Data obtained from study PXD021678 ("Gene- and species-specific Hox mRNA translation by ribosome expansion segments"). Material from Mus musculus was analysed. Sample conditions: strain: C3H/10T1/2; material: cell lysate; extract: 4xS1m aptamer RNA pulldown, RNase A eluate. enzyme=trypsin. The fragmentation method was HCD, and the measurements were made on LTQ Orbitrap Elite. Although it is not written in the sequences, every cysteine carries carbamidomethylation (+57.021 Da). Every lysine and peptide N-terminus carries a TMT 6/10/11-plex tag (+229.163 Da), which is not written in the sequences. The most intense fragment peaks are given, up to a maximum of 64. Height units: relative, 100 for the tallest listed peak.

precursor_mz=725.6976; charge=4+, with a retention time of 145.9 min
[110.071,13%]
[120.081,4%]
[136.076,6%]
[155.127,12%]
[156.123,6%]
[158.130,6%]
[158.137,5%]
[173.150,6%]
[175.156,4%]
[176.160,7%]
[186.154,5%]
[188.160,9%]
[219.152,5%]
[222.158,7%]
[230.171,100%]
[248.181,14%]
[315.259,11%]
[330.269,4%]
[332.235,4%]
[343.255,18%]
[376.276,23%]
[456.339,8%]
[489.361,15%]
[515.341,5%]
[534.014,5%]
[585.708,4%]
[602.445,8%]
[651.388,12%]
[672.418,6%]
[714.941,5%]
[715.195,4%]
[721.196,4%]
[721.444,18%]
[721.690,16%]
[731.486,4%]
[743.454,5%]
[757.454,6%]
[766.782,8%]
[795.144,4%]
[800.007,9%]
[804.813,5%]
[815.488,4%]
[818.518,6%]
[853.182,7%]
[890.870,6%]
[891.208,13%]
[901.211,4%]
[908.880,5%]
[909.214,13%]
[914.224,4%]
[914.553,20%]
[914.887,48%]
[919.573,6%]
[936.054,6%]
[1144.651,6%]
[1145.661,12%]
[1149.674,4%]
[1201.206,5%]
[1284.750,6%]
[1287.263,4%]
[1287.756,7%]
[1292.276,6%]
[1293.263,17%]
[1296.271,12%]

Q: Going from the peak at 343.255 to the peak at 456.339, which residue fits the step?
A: The two peaks differ by 113.084; this matches leucine or isoleucine (L/I), residue mass 113.084.

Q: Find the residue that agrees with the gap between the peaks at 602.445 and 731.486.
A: The gap is 129.041, which matches glutamate (E), residue mass 129.043.

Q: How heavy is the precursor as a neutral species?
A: From (m/z − 1.00728) × 4 we get 2898.761 Da.

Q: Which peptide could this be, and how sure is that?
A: {"LLSEKPKDRPETSEILK": "very high"}

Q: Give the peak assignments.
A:
whole tag	230.171
a1	315.259
b1	343.255
y1	376.276
b2	456.339
y2	489.361
b5++	515.341
b9+++	585.708
y3	602.445
y9++	651.388
b4	672.418
p-H2O++++	721.196
p-NH3++++	721.444
p-NH3++++ 13C	721.690
y4	731.486
y13+++	743.454
b14+++	766.782
b8++	800.007
y15+++	815.488
y5	818.518
y16+++	853.182
y6	919.573
y12++	936.054
y8	1145.661
b14++	1149.674
y9-NH3	1284.750

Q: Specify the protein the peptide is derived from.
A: Interferon-induced, double-stranded RNA-activated protein kinase (Eif2ak2, Q03963), residues 482 to 498.